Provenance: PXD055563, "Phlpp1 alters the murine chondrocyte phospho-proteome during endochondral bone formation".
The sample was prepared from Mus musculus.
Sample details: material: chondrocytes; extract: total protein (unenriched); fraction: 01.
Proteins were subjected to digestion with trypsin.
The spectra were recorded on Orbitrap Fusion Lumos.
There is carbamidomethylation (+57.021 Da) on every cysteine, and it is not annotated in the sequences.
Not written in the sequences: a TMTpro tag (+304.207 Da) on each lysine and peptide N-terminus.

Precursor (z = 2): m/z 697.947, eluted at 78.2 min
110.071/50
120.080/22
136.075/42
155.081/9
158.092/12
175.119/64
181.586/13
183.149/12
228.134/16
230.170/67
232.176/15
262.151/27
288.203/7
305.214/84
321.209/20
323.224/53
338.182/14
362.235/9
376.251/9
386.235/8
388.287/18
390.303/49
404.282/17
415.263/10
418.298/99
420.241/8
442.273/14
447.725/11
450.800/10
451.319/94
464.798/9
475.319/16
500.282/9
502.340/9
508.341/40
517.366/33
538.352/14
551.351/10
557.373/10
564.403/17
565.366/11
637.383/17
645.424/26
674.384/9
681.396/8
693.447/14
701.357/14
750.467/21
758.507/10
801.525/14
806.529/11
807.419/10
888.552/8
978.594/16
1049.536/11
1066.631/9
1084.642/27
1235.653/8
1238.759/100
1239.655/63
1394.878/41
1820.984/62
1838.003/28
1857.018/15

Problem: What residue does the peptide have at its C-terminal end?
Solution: K, that is, lysine.

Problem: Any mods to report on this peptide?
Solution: Modifications to report: none.

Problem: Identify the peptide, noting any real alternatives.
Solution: IVQLEGK (confidence 99%)

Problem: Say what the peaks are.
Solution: 418.298 (b1), 451.319 (y1), 305.214 (cleaved tag), 390.303 (a1), 1394.878 (prec), 508.341 (y2), 517.366 (b2), 645.424 (b3), 750.467 (y4), 637.383 (y3), 758.507 (b4)

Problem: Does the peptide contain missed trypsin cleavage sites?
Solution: None were missed.

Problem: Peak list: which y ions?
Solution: y1, y2, y3 and y4.